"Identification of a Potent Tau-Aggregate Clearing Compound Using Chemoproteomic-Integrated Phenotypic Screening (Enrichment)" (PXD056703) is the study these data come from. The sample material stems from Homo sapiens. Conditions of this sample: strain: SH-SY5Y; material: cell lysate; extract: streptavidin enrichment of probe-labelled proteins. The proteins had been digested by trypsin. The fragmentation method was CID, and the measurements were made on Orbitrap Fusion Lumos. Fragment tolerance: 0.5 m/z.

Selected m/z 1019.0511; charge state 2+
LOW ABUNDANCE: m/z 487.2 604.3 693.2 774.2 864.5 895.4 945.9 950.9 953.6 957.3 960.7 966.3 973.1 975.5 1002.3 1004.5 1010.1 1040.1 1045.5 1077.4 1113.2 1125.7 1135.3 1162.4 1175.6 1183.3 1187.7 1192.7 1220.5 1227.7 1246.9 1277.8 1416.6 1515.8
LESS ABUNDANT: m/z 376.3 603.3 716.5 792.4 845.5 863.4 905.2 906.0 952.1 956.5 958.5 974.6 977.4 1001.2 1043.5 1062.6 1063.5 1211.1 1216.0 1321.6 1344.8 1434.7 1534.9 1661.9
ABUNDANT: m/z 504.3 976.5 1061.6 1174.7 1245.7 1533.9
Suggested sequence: AYLESEVAISEELVQK[+229.1629] - secure, 99%
Mods: a TMT 6/10/11-plex tag on K16
Mass error: -0.2 ppm
Intensity explained: 77%
Cleavages seen: 10 of 15
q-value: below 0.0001
From protein: Reticulon-4 (RTN4, Q9NQC3)
Species: Homo sapiens
Order not fixed by the main ion series: A1-E6
Fragment annotation: y1 376.3, y2 504.3, y3 603.3, y4 716.5, y5 845.5, y6 974.6, y7 1061.6, y8 1174.7, y9 1245.7, y10 1344.8, b6 693.2, b7 792.4, b8 863.4, b9 976.5, b11 1192.7, b12 1321.6, b13 1434.7, b14 1533.9, b15 1661.9, y2-NH3 487.2, y6-H2O 956.5, y7-H2O 1043.5, y9-H2O 1227.7, b9-H2O 958.5, b10-H2O 1045.5, b13-H2O 1416.6, b14-H2O 1515.8, prec-H2O^2 1010.1, y3 isotope 604.3, b8 isotope 864.5, y6-H2O isotope 957.3, y6 isotope 975.5, b9 isotope 977.4, y7 isotope 1062.6, b14 isotope 1534.9